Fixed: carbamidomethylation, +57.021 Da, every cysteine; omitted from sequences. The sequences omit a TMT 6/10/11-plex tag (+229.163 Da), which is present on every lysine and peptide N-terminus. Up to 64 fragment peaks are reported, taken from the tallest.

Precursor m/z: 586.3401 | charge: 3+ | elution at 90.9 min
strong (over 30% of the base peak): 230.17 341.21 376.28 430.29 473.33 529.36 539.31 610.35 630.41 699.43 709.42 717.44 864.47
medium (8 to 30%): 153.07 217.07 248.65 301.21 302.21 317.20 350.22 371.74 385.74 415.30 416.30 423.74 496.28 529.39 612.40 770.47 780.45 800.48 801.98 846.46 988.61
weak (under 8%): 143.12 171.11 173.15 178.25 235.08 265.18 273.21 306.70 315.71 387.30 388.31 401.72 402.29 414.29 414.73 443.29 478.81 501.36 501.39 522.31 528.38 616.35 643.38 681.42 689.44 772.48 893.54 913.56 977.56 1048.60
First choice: SLVTSM[Oxidation]LAVSM[Oxidation]K - 99%
Modifications: oxidation on M6 and oxidation on M11; Chemical formula: C70[13C]8H139N15[15N]2O23S2; Mass error: +5.9 ppm; Explained intensity: 60%; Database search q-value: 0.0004; Protein match: Iron-sulfur cluster carrier protein (DSY3438, Q24RW5); Location: 52-63; Precursor neutral mass: 1755.998 Da; Stretches of unproven order: S10-M11
Fragment matches: 143.12 is int. AV-CO, 171.11 is int. AV, 217.07 is int. SM[Oxidation]-H2O, 230.17 is intact tag, 235.08 is int. SM[Oxidation], 317.20 is b1, 376.28 is y1, 402.29 is a2, 430.29 is b2, 501.36 is a3, 529.36 is b3, 610.35 is y3, 612.40 is b4-H2O, 630.41 is b4, 689.44 is a5, 699.43 is b5-H2O, 709.42 is y4, 717.44 is b5, 780.45 is y5, 800.48 is b6-CH4SO, 846.46 is b6-H2O, 864.47 is b6, 893.54 is y6, 913.56 is b7-CH4SO, 977.56 is b7, 1048.60 is b8

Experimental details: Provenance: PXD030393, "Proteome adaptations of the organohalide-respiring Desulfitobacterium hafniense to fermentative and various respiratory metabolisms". Biological source: Desulfitobacterium hafniense DCB-2. Experimental condition: strain: DCB-2; material: cells; extract: OFF-Gel peptide fraction; fraction: 12. Digestion was done with trypsin. Spectra were recorded on Orbitrap Fusion Lumos using HCD fragmentation.